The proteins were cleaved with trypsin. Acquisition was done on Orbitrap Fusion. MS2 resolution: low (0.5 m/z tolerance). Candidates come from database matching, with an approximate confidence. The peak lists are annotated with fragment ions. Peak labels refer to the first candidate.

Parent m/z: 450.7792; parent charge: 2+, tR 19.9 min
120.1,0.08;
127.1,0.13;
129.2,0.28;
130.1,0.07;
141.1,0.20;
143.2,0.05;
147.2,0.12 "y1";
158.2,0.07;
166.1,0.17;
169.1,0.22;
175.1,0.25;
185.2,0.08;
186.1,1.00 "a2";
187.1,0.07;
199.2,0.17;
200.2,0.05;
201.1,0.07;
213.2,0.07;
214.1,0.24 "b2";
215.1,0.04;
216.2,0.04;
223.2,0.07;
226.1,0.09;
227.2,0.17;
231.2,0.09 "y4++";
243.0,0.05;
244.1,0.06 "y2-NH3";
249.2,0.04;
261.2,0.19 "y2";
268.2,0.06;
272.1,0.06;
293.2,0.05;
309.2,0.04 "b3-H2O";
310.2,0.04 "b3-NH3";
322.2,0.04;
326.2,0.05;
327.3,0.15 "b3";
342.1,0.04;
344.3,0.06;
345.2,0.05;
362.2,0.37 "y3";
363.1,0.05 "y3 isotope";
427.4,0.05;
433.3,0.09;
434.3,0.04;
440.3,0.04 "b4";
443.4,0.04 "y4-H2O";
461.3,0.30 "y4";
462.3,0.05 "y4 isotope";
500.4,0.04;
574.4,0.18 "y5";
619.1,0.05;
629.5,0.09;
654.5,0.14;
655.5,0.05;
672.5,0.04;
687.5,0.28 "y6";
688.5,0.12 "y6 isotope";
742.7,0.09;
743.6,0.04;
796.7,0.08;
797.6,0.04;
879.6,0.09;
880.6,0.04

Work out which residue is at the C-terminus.
K, lysine.

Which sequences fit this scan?
NVLIVTNK
How sure: 99%

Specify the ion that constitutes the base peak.
The signal at m/z 186.1 is annotated a2: the first 2 residues (NV), charge 1+, minus CO.

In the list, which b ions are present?
b2, b3 and b4.

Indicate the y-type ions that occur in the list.
y1, y2, y3, y4, y5 and y6.

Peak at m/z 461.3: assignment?
Ion: y4. m/z: 461.3. Corresponds to the last 4 residues (VTNK), charge 1+.